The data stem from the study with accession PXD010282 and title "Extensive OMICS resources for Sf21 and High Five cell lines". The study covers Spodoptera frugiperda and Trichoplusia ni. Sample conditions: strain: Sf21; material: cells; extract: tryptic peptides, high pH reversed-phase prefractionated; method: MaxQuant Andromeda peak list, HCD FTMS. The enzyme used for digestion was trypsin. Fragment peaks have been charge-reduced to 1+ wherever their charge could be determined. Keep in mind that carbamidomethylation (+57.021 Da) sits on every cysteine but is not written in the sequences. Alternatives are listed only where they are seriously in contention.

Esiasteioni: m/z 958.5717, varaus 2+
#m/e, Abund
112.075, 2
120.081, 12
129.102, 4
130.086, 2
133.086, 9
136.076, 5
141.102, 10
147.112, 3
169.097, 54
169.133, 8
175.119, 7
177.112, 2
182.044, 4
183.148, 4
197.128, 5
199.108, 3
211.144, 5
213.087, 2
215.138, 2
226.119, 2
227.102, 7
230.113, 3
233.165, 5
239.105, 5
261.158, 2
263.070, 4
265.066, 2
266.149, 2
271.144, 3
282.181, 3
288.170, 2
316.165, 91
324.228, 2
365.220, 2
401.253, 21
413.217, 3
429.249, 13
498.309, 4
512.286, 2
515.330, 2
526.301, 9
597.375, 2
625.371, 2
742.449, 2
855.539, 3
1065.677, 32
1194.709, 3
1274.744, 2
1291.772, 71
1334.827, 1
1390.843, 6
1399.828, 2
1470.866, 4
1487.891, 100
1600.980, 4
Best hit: PAFLPVPEPILNLLLNR - near certain
Molecular formula: C92H150N22O22
Precursor mass error: -0.3 ppm
Explained intensity: 88%
Bonds covered: 11 of 16
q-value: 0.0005
Neutral mass: 1915.129 Da
Peak annotations:
imm(F)	120.08
a2	141.10
b2	169.10
internal-PV-CO	169.13
y1	175.12
internal-LP-CO	183.15
internal-PV	197.13
internal-PE-CO	199.11
internal-LP	211.14
internal-PE	227.10
internal-FL-CO	233.17
internal-FL	261.16
a3	288.17
b3	316.17
internal-PIL	324.23
a4	401.25
b4	429.25
a5	498.31
y4	515.33
b5	526.30
a6	597.38
b6	625.37
y6	742.45
y7	855.54
y9	1065.68
y10	1194.71
y11-NH3	1274.74
y11	1291.77
y12	1390.84
y13-NH3	1470.87
y13	1487.89
y14	1600.98